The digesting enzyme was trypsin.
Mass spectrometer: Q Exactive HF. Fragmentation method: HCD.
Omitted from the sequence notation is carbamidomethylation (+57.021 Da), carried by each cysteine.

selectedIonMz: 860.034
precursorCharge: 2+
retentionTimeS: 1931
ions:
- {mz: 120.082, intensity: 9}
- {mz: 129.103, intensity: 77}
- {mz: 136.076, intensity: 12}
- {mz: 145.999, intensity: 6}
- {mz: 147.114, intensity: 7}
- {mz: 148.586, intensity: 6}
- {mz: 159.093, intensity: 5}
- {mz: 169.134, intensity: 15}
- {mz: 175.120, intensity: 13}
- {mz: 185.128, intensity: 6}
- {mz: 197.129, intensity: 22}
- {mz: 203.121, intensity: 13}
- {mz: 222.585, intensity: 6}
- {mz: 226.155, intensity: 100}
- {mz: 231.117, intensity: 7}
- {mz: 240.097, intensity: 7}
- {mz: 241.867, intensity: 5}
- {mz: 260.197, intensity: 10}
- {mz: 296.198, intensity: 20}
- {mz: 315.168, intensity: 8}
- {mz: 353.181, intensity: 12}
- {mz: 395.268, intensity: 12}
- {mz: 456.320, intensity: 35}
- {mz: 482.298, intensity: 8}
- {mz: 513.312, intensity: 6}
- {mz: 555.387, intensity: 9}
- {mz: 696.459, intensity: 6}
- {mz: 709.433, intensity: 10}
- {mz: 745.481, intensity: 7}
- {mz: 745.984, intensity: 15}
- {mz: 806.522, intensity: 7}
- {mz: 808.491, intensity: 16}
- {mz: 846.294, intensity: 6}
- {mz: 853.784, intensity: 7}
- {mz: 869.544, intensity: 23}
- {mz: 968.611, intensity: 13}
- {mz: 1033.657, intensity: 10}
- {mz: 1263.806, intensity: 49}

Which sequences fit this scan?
{"MVPKPVVVSVQVPVLK": 0.99}

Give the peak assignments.
147.114 = y1, 260.197 = y2, 456.320 = y4, 555.387 = y5, 869.544 = y8, 968.611 = y9, 1263.806 = y12, 696.459 = y13 2+, 231.117 = b2, 129.103 = y1-H2O, 203.121 = a2, 296.198 = int PVV, 315.168 = int SVQ, 395.268 = int PVVV, 482.298 = int PVVVS

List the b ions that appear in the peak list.
b2.

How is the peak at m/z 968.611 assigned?
The peak at m/z 968.611 is the ion y9, which here means the last 9 residues (VSVQVPVLK), charge 1+.